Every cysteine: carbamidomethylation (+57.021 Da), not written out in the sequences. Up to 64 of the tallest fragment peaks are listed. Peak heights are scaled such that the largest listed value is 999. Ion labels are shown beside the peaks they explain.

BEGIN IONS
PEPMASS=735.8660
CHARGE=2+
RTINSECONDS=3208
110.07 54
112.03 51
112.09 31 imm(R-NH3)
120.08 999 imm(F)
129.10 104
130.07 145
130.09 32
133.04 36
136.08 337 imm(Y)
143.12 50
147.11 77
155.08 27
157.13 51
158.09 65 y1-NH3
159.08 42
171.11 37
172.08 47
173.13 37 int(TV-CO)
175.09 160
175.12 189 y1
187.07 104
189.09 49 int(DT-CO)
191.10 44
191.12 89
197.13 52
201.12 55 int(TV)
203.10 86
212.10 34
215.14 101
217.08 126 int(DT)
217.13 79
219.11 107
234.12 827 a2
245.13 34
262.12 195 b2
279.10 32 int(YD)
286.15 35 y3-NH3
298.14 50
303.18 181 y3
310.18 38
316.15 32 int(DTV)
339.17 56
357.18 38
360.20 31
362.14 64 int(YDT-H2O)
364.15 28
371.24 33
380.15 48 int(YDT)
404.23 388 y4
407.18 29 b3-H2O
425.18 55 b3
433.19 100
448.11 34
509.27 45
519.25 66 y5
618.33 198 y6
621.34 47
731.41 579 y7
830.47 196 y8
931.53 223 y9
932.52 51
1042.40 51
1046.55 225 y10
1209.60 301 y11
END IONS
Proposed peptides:
- NFYDTVIVDTAGR (0.99)
PTMs: none | Share of listed intensity explained: 71% | Precursor neutral mass: 1469.717 Da | Stretches of unproven order: N1-F2, A11-G12

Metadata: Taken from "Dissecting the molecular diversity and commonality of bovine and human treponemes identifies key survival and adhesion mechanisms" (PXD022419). Recorded for this sample: organism: Treponema pedis; material: cell pellet. Enzyme: trypsin. Spectra from Q Exactive.